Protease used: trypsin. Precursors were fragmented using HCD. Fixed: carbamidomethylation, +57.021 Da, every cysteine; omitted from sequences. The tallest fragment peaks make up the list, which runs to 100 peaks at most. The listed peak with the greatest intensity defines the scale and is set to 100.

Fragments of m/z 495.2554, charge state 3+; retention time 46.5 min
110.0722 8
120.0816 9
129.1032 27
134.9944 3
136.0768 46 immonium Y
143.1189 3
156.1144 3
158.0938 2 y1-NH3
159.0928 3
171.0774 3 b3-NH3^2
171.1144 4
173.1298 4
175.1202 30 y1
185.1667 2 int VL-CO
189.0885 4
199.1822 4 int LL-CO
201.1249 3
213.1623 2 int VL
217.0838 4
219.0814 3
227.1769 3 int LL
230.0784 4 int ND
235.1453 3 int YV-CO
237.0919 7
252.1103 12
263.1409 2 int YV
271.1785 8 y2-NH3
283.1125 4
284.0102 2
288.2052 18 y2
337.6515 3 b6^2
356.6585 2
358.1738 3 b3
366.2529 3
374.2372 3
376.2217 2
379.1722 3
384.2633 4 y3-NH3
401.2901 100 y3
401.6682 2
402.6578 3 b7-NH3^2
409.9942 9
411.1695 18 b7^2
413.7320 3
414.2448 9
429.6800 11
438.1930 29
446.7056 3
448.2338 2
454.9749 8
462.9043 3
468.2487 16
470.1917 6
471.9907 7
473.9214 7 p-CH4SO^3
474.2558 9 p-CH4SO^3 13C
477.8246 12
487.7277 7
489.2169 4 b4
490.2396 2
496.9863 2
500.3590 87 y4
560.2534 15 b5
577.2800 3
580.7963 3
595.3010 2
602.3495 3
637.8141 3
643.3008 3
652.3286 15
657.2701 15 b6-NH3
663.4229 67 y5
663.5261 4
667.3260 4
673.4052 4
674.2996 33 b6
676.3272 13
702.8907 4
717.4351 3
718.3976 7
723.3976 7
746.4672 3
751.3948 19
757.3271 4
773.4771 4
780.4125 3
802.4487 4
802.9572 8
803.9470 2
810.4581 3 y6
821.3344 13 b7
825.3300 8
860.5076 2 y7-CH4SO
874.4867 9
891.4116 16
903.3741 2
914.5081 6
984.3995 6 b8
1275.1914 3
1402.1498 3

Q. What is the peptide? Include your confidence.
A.
  KNDMANM[+15.9949]YVLLR (prob. 0.99)

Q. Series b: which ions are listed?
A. b3, b4, b5, b6, b7 and b8.

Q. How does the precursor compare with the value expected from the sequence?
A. Theoretical m/z = 495.2514, thus error = +8.1 ppm.